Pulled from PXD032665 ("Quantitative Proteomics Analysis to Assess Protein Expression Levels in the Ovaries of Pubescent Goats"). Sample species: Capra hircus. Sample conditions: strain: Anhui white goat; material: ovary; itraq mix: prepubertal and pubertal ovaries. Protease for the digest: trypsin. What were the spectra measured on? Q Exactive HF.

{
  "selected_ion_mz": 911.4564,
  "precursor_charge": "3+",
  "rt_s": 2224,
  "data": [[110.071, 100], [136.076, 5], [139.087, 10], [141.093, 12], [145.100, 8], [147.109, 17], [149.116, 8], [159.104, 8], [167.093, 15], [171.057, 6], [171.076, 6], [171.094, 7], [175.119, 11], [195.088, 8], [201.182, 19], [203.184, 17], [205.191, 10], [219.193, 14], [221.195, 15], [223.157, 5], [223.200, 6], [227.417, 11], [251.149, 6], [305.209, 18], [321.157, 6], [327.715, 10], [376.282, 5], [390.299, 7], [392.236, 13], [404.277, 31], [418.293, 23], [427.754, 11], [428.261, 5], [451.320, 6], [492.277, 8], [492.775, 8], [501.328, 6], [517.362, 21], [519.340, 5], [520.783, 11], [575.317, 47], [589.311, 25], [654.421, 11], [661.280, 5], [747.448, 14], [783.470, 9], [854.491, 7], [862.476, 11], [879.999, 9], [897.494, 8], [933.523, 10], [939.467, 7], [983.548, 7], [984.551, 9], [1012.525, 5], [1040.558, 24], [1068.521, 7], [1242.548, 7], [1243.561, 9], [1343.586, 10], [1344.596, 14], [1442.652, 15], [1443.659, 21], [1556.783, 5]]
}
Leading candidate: (itraq8)-VLHEAEGHIVTC(cam)E(me)TNTGEVYR (45%) or (itraq8)-VLHEAEGHIVTC(cam)ETNTGE(me)VYR (40%)
Protein match: Small nuclear ribonucleoprotein Sm D3 (SNRPD3, A0A452DKT5)
Residues: 9-29
Protein's organism: Capra hircus
Assigned peaks under the best match: 110.071 imm H, 136.076 imm Y, 167.093 int GH-CO, 175.119 y(1), 195.088 int GH, 223.157 int LH-CO, 251.149 int LH, 321.157 y(2)-NH3, 327.715 b(3)++, 376.282 a(1), 392.236 b(4)++, 404.277 b(1), 427.754 b(5)++, 492.277 b(6)++, 492.775 b(6)++ isotope, 517.362 b(2), 520.783 b(7)++, 589.311 b(8)++, 654.421 b(3), 783.470 b(4), 854.491 b(5), 939.467 y(8), 983.548 b(6), 984.551 b(6) isotope, 1040.558 b(7), 1242.548 y(10), 1243.561 y(10) isotope, 1343.586 y(11), 1344.596 y(11) isotope, 1442.652 y(12), 1443.659 y(12) isotope